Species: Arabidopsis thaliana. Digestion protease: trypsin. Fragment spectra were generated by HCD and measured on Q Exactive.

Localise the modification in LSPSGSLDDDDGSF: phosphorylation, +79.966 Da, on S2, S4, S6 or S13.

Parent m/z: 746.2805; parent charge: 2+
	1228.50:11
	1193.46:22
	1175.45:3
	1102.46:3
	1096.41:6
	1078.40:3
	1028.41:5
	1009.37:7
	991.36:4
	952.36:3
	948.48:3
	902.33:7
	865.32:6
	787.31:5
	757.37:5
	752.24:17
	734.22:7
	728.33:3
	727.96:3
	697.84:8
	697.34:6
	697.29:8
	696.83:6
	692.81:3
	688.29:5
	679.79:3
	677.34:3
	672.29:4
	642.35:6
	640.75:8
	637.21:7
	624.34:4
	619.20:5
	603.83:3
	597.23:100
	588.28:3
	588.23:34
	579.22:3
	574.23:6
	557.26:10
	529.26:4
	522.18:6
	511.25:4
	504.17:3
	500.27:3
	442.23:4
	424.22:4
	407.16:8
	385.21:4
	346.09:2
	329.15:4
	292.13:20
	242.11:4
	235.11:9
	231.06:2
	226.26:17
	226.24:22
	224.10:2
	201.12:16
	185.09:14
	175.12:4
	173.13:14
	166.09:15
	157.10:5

The modification lies on S13, hence LSPSGSLDDDDGS(+79.97)F. ion(s): b6 at 529.26, b7 at 642.35 and b8 at 757.37 | fits: S13 | does not fit: S6. b6 at 529.26, b7 at 642.35 and b8 at 757.37: consistent with S13, not with S4. S13 fits b2 at 201.12, b7 at 642.35 and b8 at 757.37; the alternative, S2, fails to.

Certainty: 0.99
Marked peaks: 166.09 [y1]; 201.12 [b2]; 385.21 [b4]; 442.23 [b5]; 529.26 [b6]; 642.35 [b7]; 757.37 [b8]; 1102.46 [b11]; 235.11 [y2-H3PO4]; 292.13 [y3-H3PO4]; 407.16 [y4-H3PO4]; 522.18 [y5-H3PO4]; 637.21 [y6-H3PO4]; 752.24 [y7-H3PO4]; 865.32 [y8-H3PO4]; 952.36 [y9-H3PO4]; 1009.37 [y10-H3PO4]; 1096.41 [y11-H3PO4]; 1193.46 [y12-H3PO4]; 424.22 [b5-H2O]; 511.25 [b6-H2O]; 624.34 [b7-H2O]; 1228.50 [b13-H3PO4]; 173.13 [a2]; 697.29 [p-H3PO4^2]; 224.10 [int PSG-H2O]; 242.11 [int PSG]; 329.15 [int SPSG]; 346.09 [int DDD]; 557.26 [int PSGSLD]